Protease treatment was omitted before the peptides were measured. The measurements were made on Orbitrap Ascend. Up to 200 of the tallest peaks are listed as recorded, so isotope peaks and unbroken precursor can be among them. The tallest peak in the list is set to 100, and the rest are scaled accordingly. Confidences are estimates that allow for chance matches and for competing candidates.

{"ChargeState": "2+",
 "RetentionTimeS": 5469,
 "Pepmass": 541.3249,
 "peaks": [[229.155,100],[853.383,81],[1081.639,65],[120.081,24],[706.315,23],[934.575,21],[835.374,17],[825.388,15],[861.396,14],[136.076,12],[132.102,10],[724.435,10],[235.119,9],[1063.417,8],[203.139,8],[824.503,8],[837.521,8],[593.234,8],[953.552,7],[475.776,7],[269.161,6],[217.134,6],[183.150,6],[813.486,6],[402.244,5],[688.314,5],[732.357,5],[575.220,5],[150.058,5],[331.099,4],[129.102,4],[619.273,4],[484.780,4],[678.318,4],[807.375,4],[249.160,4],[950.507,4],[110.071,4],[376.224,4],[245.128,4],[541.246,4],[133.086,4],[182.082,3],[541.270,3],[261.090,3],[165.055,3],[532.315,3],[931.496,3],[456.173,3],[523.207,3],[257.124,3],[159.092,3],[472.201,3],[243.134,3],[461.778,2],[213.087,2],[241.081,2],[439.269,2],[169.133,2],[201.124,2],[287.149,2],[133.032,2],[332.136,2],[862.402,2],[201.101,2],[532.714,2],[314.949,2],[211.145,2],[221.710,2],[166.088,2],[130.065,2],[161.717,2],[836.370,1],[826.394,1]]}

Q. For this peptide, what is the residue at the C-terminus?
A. Leucine or isoleucine, L/I.

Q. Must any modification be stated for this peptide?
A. None.

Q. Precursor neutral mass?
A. It comes to 1080.635 Da, via (m/z − 1.00728) × 2.

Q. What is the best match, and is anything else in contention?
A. FPIKDLVHL
Confidence: highly likely

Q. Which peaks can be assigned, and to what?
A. 1081.639: prec | 120.081: immonium F | 934.575: y8 | 132.102: y1 | 724.435: y6 | 837.521: y7 | 475.776: b8²⁺ | 269.161: y2 | 217.134: a2 | 813.486: b7 | 110.071: immonium H | 245.128: b2 | 532.315: prec-H2O²⁺

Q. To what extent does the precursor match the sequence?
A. The deviation from the calculated m/z of 541.3239 is +1.9 ppm.